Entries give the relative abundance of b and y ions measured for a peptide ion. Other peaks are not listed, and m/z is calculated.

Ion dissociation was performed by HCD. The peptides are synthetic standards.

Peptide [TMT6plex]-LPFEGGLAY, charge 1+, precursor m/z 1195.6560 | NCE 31
253.118 20 [y2+], 343.254 999 [b1+], 440.307 80 [b2+], 587.375 200 [b3+], 609.288 20 [y6+], 716.418 460 [b4+],
756.356 10 [y7+], 773.440 170 [b5+], 830.461 390 [b6+], 853.409 460 [y8+], 943.545 460 [b7+], 1014.582 350 [b8+]

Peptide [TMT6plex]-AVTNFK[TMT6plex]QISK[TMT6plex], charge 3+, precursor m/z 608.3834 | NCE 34
301.207 999 [b1+], 376.276 749 [y1+], 400.276 609 [b2+], 463.308 869 [y2+], 501.323 260 [b3+], 531.358 140 [y5++],
560.350 390 [b6++], 576.392 440 [y3+], 604.892 180 [y6++], 615.366 370 [b4+], 624.379 529 [b7++], 661.913 260 [y7++],
680.921 220 [b8++], 704.450 460 [y4+], 712.437 320 [y8++], 761.971 230 [y9++], 762.435 330 [b5+]

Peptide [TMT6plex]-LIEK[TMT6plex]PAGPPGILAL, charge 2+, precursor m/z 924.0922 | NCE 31
203.139 20 [y2+], 316.223 10 [y3+], 343.254 110 [b1+], 456.338 70 [b2+], 583.381 40 [y6+], 584.379 240 [b7++],
585.381 90 [b3+], 632.905 120 [b8++], 680.434 200 [y7+], 681.431 50 [b9++], 709.942 470 [b10++], 737.456 50 [y8+],
766.484 999 [b11++], 823.026 959 [b12++], 858.545 619 [b13++], 905.545 90 [y10+], 942.639 160 [b4+], 1110.729 60 [b6+],
1167.750 120 [b7+], 1262.803 30 [y11+], 1391.846 20 [y12+], 1504.930 20 [y13+]

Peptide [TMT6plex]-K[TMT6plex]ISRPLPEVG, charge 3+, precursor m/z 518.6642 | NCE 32
175.108 305 [y2+], 294.218 139 [b1++], 350.760 83 [b2++], 394.276 55 [b3++], 401.203 166 [y4+], 472.326 139 [b4++],
577.395 194 [b6++], 690.442 999 [b8++], 854.473 28 [y8+], 967.557 55 [y9+]

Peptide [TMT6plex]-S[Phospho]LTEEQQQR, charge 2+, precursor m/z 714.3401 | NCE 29
175.119 999 [y1+], 303.178 110 [y2+], 397.169 559 [b1+], 431.236 180 [y3+], 559.295 500 [y4+], 688.337 569 [y5+],
740.343 150 [b4+], 817.380 240 [y6+], 869.385 250 [b5+], 918.428 430 [y7+], 997.444 330 [b6+], 1031.512 539 [y8+],
1125.503 240 [b7+], 1253.561 120 [b8+]

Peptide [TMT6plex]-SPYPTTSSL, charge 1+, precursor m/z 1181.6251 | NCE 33
219.134 20 [y2+], 306.166 20 [y3+], 317.202 500 [b1+], 407.214 40 [y4+], 414.255 40 [b2+], 508.261 20 [y5+],
577.318 999 [b3+], 605.314 579 [y6+], 674.371 30 [b4+], 768.377 80 [y7+], 775.419 170 [b5+], 865.430 260 [y8+],
876.466 150 [b6+], 963.498 130 [b7+], 1050.531 70 [b8+]

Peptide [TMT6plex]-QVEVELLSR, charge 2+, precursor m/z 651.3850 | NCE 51
175.119 539 [y1+], 262.151 130 [y2+], 358.229 689 [b1+], 375.235 60 [y3+], 457.297 380 [b2+], 488.319 140 [y4+],
586.340 999 [b3+], 617.362 30 [y5+], 685.408 290 [b4+], 716.430 50 [y6+], 814.451 210 [b5+], 845.473 10 [y7+],
944.541 20 [y8+]

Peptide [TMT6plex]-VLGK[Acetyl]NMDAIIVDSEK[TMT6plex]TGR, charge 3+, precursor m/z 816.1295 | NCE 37
175.119 160 [y1+], 232.140 60 [y2+], 329.239 579 [b1+], 333.188 60 [y3+], 335.228 120 [b4++], 345.727 140 [y4++],
392.250 240 [b5++], 442.323 310 [b2+], 453.764 999 [y6++], 457.770 130 [b6++], 499.344 130 [b3+], 511.277 70 [y7++],
515.284 260 [b7++], 550.802 100 [b8++], 560.812 90 [y8++], 617.354 230 [y9++], 669.450 330 [b4+], 673.896 80 [y10++],
690.446 110 [y4+], 709.414 420 [y11++], 783.493 310 [b5+], 889.469 120 [y14++], 906.521 240 [y6+], 914.533 230 [b6+],
1003.033 120 [y16++], 1021.548 270 [y7+], 1029.560 320 [b7+], 1059.575 250 [y17++], 1100.597 320 [b8+], 1120.616 340 [y8+],
1136.635 140 [b17++], 1213.681 180 [b9+], 1233.700 270 [y9+], 1346.784 60 [y10+], 1417.821 60 [y11+], 1540.861 60 [b12+]

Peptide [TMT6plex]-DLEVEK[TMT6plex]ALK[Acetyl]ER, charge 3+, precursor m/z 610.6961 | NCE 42
175.119 979 [y1+], 304.162 110 [y2+], 345.197 739 [b1+], 458.281 260 [b2+], 474.267 140 [y3+], 508.327 230 [y6++],
572.848 250 [y7++], 586.850 619 [b6++], 587.324 889 [b3+], 622.369 999 [b7++], 658.388 280 [y5+], 678.911 370 [b8++],
686.392 270 [b4+], 686.904 150 [y9++], 743.446 430 [y10++], 763.963 190 [b9++], 815.435 270 [b5+], 828.485 400 [b10++],
1144.689 60 [y7+], 1243.730 50 [b7+]

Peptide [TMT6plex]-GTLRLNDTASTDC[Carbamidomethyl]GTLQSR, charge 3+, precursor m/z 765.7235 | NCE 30
175.119 143 [y1+], 500.293 999 [b7++], 586.335 143 [b9++], 661.363 71 [y6+], 680.375 71 [b11++], 737.889 785 [b12++],
821.393 428 [y7+], 846.415 71 [b14++], 896.938 143 [b15++], 936.420 143 [y8+], 953.481 143 [b16++], 1037.468 71 [y9+],
1061.026 71 [b18++], 1124.500 143 [y10+], 1195.537 71 [y11+], 1296.585 428 [y12+]

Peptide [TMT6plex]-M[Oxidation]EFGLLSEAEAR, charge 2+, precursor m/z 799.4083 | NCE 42
175.119 739 [y1+], 246.156 999 [y2+], 375.199 50 [y3+], 377.206 40 [b1+], 446.236 380 [y4+], 506.248 40 [b2+],
575.278 100 [y5+], 662.310 120 [y6+], 710.338 100 [b4+], 775.394 100 [y7+], 823.422 80 [b5+], 888.479 30 [y8+],
936.506 20 [b6+], 945.500 140 [y9+], 1092.568 140 [y10+], 1221.611 100 [y11+], 1223.618 20 [b9+]

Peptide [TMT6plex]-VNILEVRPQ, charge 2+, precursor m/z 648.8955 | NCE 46
147.076 270 [y1+], 244.129 879 [y2+], 329.239 380 [b1+], 400.230 110 [y3+], 443.282 999 [b2+], 499.299 509 [y4+],
556.366 829 [b3+], 628.341 70 [y5+], 669.450 430 [b4+], 741.425 90 [y6+], 798.492 460 [b5+], 854.509 60 [y7+],
897.561 70 [b6+], 968.552 130 [y8+]

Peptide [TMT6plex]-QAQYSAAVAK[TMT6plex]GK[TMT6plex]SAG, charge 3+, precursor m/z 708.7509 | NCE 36
358.229 999 [b1+], 429.266 500 [b2+], 503.326 166 [y6++], 538.845 333 [y7++], 557.324 583 [b3+], 588.379 250 [y8++],
591.366 83 [y4+], 623.898 250 [y9++], 648.388 583 [y5+], 659.416 250 [y10++], 702.932 416 [y11++], 720.388 333 [b4+],
738.932 416 [b10++], 767.443 83 [b11++], 784.464 333 [y12++], 807.420 166 [b5+], 848.493 333 [y13++], 878.457 166 [b6+],
884.012 583 [y14++], 949.494 333 [b7+], 1005.646 166 [y6+], 1048.562 166 [b8+], 1076.683 250 [y7+], 1175.751 83 [y8+],
1246.788 83 [y9+]

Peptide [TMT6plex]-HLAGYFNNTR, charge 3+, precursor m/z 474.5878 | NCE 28
175.119 50 [y1+], 184.118 60 [b1++], 240.660 360 [b2++], 276.179 290 [b3++], 304.690 420 [b4++], 326.164 130 [y5++],
367.229 999 [b1+], 386.221 130 [b5++], 390.210 180 [y3+], 407.696 50 [y6++], 459.755 20 [b6++], 471.725 20 [y8++],
480.313 360 [b2+], 504.252 689 [y4+], 516.777 20 [b7++], 551.350 180 [b3+], 608.372 549 [b4+], 651.321 739 [y5+],
771.435 250 [b5+], 814.384 120 [y6+], 871.406 539 [y7+], 918.503 10 [b6+], 942.443 110 [y8+]